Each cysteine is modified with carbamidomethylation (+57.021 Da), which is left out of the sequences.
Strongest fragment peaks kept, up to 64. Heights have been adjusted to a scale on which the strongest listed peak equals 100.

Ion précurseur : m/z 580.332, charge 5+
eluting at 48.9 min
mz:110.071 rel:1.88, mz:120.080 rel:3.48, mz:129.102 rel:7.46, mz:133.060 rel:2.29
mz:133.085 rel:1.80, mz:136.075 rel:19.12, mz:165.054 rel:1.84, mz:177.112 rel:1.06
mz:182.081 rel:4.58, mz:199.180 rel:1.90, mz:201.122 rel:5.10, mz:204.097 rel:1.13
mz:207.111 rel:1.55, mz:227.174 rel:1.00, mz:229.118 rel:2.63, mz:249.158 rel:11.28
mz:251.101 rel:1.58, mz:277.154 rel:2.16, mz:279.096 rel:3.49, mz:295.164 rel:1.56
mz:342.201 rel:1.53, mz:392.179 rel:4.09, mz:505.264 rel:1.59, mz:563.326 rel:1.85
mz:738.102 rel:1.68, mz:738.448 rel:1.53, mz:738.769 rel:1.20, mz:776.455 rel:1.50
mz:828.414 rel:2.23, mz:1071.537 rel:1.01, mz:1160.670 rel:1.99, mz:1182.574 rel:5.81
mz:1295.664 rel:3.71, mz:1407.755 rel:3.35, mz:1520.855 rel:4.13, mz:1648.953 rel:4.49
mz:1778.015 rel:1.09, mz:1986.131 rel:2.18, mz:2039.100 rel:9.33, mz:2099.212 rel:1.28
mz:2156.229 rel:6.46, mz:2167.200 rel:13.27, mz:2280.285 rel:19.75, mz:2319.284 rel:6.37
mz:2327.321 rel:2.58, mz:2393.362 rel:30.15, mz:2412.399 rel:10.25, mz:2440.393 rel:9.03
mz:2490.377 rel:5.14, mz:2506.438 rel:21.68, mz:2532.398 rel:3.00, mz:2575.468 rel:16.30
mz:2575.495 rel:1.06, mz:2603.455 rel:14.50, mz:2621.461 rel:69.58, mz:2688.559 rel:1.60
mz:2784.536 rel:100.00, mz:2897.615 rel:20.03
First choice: LYDIILKNFEKLKKPRGETKGMIY
Probability: 99%
Mods: none
Elemental formula: C135H221N33O35S
Explained intensity: 80%
Organism: Homo sapiens
Neutral mass: 2896.624 Da
Order taken from the database: N8-E10, L12-M22
Identified fragments: 120.080: imm(F), 136.075: imm(Y), 182.081: y1, 199.180: II-CO internal, 201.122: DI-CO internal, 227.174: II internal, 229.118: DI internal, 249.158: a2, 251.101: YD-CO internal, 277.154: b2, 279.096: YD internal, 295.164: y2, 342.201: DII internal, 392.179: b3, 505.264: b4, 1520.855: y13, 1648.953: y14, 2039.100: y17, 2167.200: y18, 2280.285: y19, 2393.362: y20, 2506.438: y21, 2575.468: a22, 2603.455: b22, 2621.461: y22, 2784.536: y23, 2897.615: precursor

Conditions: Organism: Homo sapiens. Sample conditions: material: jejunum biopsy tissue; extract: peptides, guanidine HCl homogenate, acetonitrile precipitation, HLB solid phase extraction, reduced and alkylated. Digestion protocol: none (no protease). Data acquired on Q Exactive.